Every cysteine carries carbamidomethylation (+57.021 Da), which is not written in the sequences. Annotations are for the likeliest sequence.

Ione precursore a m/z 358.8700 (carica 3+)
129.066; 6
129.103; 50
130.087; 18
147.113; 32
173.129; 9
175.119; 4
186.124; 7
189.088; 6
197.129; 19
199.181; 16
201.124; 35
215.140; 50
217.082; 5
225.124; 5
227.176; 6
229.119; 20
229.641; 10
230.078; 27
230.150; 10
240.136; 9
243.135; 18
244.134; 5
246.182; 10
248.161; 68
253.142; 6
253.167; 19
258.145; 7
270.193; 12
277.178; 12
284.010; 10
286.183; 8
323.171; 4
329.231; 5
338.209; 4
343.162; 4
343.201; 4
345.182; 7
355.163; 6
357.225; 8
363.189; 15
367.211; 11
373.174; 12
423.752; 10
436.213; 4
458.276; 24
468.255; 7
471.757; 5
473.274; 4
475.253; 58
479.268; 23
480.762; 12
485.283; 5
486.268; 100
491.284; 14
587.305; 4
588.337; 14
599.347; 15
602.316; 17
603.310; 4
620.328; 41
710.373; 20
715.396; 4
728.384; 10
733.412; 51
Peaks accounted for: 147.113 is y1 +K, 248.161 is y2 +T, 363.189 is y3 +D, 491.284 is y4 +K, 620.328 is y5 +E, 733.412 is y6 +I, 367.211 is y6^2, 423.752 is y7^2 +I, 229.119 is b2 +VE, 129.103 is y1-18, 130.087 is y1-17, 230.150 is y2-18, 345.182 is y3-18, 473.274 is y4-18, 602.316 is y5-18, 715.396 is y6-18, 479.268 is y8-18^2, 201.124 is a2, 355.163 is internal-EKD-18, 373.174 is internal-EKD
Candidates:
1) VEIIEKDTK (0.90)
Chemical formula: C47H83N11O17
Calculated monoisotopic mass: 1073.5968 Da
Error: -8.1 ppm
Explained intensity: 43%
Source protein: Nuclear envelope integral membrane protein 1 (NEMP1, O14524)
Residues the ladder does not order: V1-E2

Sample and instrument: The sample was obtained from Homo sapiens. Digest: trypsin. Fragmentation by HCD.